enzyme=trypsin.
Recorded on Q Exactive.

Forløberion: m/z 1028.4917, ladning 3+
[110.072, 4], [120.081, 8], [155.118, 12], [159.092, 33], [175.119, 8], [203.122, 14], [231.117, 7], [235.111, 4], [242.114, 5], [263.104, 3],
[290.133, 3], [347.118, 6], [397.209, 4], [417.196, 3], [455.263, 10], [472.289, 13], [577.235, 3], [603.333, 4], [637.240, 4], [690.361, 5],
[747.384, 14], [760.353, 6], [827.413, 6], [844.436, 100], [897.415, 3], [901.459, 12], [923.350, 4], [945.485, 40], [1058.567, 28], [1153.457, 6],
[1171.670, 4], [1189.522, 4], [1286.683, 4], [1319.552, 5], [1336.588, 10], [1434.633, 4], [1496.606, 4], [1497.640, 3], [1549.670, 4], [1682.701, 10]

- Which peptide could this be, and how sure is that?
  VMWC[Carbamidomethyl]FYEHPAIDFTDIITPGSMPSLR (confidence 0.99)

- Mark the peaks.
  175.119: y1
472.289: y4
603.333: y5
690.361: y6
747.384: y7
844.436: y8
945.485: y9
1058.567: y10
1286.683: y12
231.117: b2
417.196: b3
577.235: b4
1153.457: b8
1434.633: b11
1549.670: b12
455.263: y4-NH3
827.413: y8-NH3
203.122: a2
242.114: internal PGS
263.104: internal DF
347.118: internal WC[Carbamidomethyl]
397.209: internal PAID
110.072: imm. H
120.081: imm. F
159.092: imm. W

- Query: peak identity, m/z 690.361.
  mz=690.361; ion=y6; description=the last 6 residues (SMPSLR), charge 1+

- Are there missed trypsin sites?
  Missed sites: 0.

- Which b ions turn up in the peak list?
  b2, b3, b4, b8, b11 and b12.